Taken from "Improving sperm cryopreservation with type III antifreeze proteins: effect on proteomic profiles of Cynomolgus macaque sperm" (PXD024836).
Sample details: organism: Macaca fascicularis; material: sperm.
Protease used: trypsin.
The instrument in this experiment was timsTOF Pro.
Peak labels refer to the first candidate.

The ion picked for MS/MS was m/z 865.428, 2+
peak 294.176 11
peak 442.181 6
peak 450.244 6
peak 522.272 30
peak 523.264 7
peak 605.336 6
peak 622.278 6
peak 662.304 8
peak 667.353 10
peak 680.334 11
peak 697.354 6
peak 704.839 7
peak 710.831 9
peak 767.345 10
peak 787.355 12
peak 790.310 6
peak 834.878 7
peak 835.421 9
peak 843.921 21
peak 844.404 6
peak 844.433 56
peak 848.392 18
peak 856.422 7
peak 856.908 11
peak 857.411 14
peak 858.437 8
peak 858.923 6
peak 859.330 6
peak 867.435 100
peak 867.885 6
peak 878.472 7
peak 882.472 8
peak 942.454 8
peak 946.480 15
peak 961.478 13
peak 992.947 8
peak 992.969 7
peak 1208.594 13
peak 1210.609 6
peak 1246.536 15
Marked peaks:
294.18	y2
522.27	y4
848.39	y7
961.48	y8
882.47	b7
1208.59	b10
856.42	p-H2O++
856.91	p-NH3++
857.41	p-NH3++ isotope
Rank 1: EFALK(carb)HLPNDPMFK (very low, 25%); (carb)-EFALKHLPNDPMFK (very low, 10%)
Positional isomers that this scan does not fully resolve.
Neutral mass: 1728.841 Da